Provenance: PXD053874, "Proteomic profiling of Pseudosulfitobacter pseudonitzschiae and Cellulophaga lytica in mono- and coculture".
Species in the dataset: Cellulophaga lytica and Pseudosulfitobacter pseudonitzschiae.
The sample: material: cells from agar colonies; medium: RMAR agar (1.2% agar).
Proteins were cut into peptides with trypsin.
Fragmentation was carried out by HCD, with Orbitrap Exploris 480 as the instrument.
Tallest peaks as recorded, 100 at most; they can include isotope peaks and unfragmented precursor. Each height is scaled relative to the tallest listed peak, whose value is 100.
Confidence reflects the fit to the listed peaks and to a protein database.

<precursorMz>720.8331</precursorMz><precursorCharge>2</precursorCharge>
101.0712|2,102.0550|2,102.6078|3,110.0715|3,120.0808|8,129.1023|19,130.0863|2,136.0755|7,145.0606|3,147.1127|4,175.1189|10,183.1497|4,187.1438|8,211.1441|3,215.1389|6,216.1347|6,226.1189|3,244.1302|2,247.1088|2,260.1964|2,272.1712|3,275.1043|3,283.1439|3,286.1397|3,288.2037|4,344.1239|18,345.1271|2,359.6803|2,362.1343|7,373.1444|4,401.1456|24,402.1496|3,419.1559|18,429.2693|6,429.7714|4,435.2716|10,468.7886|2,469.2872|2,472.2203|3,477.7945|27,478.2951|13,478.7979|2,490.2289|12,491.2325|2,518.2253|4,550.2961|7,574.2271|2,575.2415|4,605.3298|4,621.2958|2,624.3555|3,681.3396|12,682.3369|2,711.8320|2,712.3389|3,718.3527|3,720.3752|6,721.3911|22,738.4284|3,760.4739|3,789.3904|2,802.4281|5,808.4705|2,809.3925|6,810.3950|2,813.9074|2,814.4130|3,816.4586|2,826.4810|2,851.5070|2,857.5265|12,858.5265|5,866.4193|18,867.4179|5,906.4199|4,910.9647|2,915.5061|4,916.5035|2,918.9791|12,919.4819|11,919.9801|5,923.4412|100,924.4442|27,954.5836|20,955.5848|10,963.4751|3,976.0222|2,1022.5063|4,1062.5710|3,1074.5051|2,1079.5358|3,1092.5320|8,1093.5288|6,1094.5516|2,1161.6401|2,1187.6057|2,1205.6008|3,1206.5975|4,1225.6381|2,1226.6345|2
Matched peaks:
923.4412,y8
924.4442,y8+i
401.1456,b4-H2O
344.1239,b3-H2O
866.4193,y7
419.1559,b4
490.2289,a5
681.3396,y5
435.2716,y3
175.1189,y1
120.0808,immonium F
362.1343,b3
136.0755,immonium Y
550.2961,y4
809.3925,y6
867.4179,y7+i
1022.5063,y9
518.2253,b5
906.4199,y8-NH3
575.2415,b6
288.2037,y2
402.1496,b4-H2O+i
275.1043,b2
1079.5358,y10
145.0606,SG internal
712.3389,precursor-H2O²⁺+i
247.1088,a2
682.3369,y5+i
101.0712,immonium Q
810.3950,y6+i
345.1271,b3-H2O+i
491.2325,a5+i
711.8320,precursor-H2O²⁺
Shortlist: {"[Gln->pyro-Glu]-QYSGVGGQMDFIR": "99%"}
Modifications: cyclisation to pyroglutamate on the N-terminus; Precursor mass error: +0.9 ppm; Explained intensity: 50%; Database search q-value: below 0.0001; From protein: Acetyl-CoA hydrolase/transferase (Celly_2056, F0REA3); Protein positions: 322-334; Observed mass: 1439.652 Da; Residues the ladder does not order: Q1-Y2
Further peaks fit a co-eluting peptide: DKFTISVGDELPPGIMKLAK, charge 3, m/z 720.40; its peaks: y1 147.1127, b2 244.1302, b5 605.3298, y7 760.4739, y8 857.5265, y9 954.5836, b9 963.4751, b11 1205.6008